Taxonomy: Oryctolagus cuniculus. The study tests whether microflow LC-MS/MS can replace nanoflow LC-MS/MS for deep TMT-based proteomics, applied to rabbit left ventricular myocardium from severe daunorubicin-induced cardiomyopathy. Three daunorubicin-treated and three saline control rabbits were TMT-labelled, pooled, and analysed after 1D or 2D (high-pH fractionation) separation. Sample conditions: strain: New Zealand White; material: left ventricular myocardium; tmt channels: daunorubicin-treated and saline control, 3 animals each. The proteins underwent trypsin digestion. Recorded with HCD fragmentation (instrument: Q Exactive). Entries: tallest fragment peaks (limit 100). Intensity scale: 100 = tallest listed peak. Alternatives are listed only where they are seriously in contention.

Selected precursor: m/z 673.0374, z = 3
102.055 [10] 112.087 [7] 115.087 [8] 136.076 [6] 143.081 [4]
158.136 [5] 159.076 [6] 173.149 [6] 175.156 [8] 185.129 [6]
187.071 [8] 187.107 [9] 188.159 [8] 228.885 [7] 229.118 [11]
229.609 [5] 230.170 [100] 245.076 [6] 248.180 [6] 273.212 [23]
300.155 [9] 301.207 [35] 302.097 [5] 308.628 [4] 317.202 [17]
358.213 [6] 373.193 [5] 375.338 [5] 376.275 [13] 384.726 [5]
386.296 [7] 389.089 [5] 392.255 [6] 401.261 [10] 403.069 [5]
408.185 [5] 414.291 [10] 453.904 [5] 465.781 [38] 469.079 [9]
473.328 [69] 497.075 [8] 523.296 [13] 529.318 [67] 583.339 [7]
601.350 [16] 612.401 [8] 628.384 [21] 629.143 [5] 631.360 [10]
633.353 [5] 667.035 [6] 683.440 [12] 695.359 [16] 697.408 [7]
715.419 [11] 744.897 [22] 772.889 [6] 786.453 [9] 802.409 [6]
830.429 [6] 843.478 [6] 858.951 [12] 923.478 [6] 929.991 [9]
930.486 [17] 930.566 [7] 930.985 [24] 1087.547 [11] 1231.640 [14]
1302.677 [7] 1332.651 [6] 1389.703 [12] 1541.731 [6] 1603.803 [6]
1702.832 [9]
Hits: {"[TMT6plex]-ALDVSAGEDETARPK[TMT6plex]": "firm"}
Modified residues: a TMT 6/10/11-plex tag on the N-terminus and a TMT 6/10/11-plex tag on K15
Molecular formula: C80[13C]8H147N21[15N]2O30
Theoretical neutral mass: 2016.0893 Da
Mass error: +0.5 ppm
Cleavages seen: 12 of 14
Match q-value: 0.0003
Residues the ladder does not order: T11-R13
Fragment assignments: 102.055 -> imm. E | 112.087 -> imm. R-NH3 | 159.076 -> int(SA) | 187.071 -> int(GE) | 187.107 -> int(VS) | 229.118 -> int(LD) | 230.170 -> intact tag | 245.076 -> int(ED) | 273.212 -> a1 | 301.207 -> b1 | 302.097 -> int(GED) | 376.275 -> y1 | 386.296 -> a2 | 392.255 -> y5-H2O²⁺ | 401.261 -> y5²⁺ | 414.291 -> b2 | 465.781 -> y6²⁺ | 473.328 -> y2 | 523.296 -> y7²⁺ | 529.318 -> b3 | 612.401 -> y3-NH3 | 628.384 -> b4 | 667.035 -> parent-H2O³⁺ | 683.440 -> y4-NH3 | 695.359 -> y11²⁺ | 697.408 -> b5-H2O | 715.419 -> b5 | 744.897 -> y12²⁺ | 772.889 -> b13²⁺ | 786.453 -> b6 | 802.409 -> y13²⁺ | 843.478 -> b7 | 858.951 -> y14²⁺ | 1087.547 -> b9 | 1231.640 -> y9 | 1302.677 -> y10 | 1389.703 -> y11 | 1603.803 -> y13